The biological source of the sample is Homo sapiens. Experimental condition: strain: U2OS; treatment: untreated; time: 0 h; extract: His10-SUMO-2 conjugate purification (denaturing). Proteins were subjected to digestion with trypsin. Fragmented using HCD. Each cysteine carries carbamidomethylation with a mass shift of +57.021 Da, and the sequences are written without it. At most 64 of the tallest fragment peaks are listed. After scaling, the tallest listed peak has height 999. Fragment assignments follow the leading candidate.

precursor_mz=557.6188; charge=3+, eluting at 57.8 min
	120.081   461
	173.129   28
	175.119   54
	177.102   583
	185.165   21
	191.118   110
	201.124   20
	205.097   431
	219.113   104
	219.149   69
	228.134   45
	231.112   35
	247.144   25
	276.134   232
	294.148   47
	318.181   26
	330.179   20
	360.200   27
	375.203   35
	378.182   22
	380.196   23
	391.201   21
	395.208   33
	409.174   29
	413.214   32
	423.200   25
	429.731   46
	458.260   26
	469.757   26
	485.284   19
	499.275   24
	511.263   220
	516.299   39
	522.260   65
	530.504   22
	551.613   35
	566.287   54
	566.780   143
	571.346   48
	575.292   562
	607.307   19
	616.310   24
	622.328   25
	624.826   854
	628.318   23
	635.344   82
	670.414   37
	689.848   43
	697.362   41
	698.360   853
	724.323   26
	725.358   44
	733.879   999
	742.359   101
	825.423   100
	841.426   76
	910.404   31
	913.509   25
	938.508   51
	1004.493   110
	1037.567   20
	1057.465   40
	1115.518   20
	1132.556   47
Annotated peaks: 120.081 -> Imm-F; 175.119 -> y1+; 177.102 -> a2+; 191.118 -> int(FA-CO); 205.097 -> b2+; 219.113 -> int(FA); 219.149 -> int(FV-CO); 228.134 -> int(VQ); 247.144 -> int(FV); 276.134 -> b3+; 318.181 -> int(AFV); 360.200 -> y3+; 375.203 -> int(FVQ); 380.196 -> y6++; 391.201 -> int(VQY); 395.208 -> a4+; 423.200 -> b4+; 429.731 -> y7++; 499.275 -> y4-NH3+; 511.263 -> y8++; 516.299 -> y4+; 551.613 -> parent-H2O+++; 566.287 -> y9-H2O++; 566.780 -> y9-NH3++; 575.292 -> y9++; 616.310 -> y10-NH3++; 624.826 -> y10++; 628.318 -> y5-NH3+; 689.848 -> y11-NH3++; 698.360 -> y11++; 733.879 -> y12++; 742.359 -> y6-NH3+; 841.426 -> y7-NH3+; 1004.493 -> y8-NH3+; 1132.556 -> y9-NH3+
Potential peptides:
1) GFAFVQYVNERNAR | high
Mods: none
Formula: C75H111N23O21
Share of listed intensity explained: 86%
Backbone bonds with an ion: 10 of 13
Species: Homo sapiens